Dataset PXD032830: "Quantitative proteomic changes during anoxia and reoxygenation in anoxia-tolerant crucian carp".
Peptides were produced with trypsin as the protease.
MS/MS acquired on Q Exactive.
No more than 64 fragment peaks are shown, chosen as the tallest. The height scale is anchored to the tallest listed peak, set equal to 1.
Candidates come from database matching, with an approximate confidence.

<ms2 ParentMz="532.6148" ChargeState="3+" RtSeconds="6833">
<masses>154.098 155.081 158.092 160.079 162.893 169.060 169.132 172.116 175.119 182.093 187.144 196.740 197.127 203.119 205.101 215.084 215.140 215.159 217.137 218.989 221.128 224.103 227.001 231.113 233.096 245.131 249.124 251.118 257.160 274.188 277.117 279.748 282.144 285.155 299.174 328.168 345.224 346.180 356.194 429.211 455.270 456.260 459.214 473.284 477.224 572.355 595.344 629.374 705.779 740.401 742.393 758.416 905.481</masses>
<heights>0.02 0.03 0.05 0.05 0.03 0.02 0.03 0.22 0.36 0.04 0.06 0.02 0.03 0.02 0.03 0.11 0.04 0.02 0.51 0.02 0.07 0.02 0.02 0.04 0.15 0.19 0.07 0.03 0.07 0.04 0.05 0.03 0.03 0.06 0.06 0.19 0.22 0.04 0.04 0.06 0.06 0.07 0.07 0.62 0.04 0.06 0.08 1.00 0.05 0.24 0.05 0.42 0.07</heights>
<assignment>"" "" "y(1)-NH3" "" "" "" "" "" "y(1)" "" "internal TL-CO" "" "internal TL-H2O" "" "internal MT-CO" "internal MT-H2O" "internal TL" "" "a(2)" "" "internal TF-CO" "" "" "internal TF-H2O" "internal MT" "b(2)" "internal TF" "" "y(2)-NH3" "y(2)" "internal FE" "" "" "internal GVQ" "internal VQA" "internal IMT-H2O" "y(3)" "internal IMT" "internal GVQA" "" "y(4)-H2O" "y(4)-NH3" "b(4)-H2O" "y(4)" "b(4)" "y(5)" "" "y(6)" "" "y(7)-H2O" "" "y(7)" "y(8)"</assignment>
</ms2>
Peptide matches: {"MIMTLTFEGVQAVR": "almost certain"}
Modified residues: none | Error: +0.9 ppm | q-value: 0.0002 | Measured neutral mass: 1594.823 Da | Residues the ladder does not order: M1-I2, M3-T4, L5-T6